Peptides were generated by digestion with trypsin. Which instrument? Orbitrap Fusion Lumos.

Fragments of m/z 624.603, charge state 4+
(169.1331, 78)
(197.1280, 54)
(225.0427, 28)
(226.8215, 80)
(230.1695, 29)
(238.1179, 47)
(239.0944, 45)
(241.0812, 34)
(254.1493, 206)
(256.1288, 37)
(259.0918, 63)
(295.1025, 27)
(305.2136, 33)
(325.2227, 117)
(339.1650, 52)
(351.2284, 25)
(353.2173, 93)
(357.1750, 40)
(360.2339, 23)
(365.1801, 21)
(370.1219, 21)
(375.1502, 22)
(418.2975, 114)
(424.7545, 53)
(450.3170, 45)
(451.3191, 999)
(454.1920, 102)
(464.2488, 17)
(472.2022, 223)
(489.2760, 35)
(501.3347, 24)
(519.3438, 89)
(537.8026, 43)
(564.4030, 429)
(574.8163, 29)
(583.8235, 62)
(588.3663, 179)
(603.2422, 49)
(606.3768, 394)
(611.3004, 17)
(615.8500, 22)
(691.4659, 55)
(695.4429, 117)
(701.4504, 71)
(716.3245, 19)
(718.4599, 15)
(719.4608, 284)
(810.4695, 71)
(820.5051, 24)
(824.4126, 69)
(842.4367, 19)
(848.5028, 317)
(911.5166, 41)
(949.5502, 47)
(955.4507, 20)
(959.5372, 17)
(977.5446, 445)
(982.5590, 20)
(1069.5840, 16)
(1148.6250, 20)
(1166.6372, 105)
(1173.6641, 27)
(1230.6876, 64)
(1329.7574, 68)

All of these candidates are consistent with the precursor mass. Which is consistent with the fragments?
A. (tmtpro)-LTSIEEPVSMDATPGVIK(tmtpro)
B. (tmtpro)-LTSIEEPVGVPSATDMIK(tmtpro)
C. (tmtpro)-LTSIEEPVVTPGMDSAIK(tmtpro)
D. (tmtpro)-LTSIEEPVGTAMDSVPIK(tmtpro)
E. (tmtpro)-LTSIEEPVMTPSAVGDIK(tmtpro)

Option B. Looking at matched b and y ions, we get 9 for A, 18 for B, 9 for C, 10 for D and 9 for E.

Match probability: 99%
Fragment annotation: 169.1331 is internal-PV-CO, 197.1280 is internal-PV, 238.1179 is internal-PSA-H2O, 241.0812 is internal-EE-H2O, 254.1493 is internal-PVG, 256.1288 is internal-PSA, 259.0918 is internal-EE, 305.2136 is intact tag, 353.2173 is internal-PVGV, 357.1750 is internal-PSAT, 375.1502 is internal-SATD, 418.2975 is b1, 451.3191 is y1, 472.2022 is internal-PSATD, 501.3347 is b2-H2O, 519.3438 is b2, 564.4030 is y2, 574.8163 is y8-H2O^2, 583.8235 is y8^2, 588.3663 is b3-H2O, 603.2422 is internal-PSATDM, 606.3768 is b3, 691.4659 is a4, 695.4429 is y3, 701.4504 is b4-H2O, 719.4608 is b4, 810.4695 is y4, 820.5051 is a5, 848.5028 is b5, 911.5166 is y5, 949.5502 is a6, 959.5372 is b6-H2O, 977.5446 is b6, 982.5590 is y6, 1069.5840 is y7, 1148.6250 is y8-H2O, 1166.6372 is y8, 1173.6641 is b8, 1230.6876 is b9, 1329.7574 is b10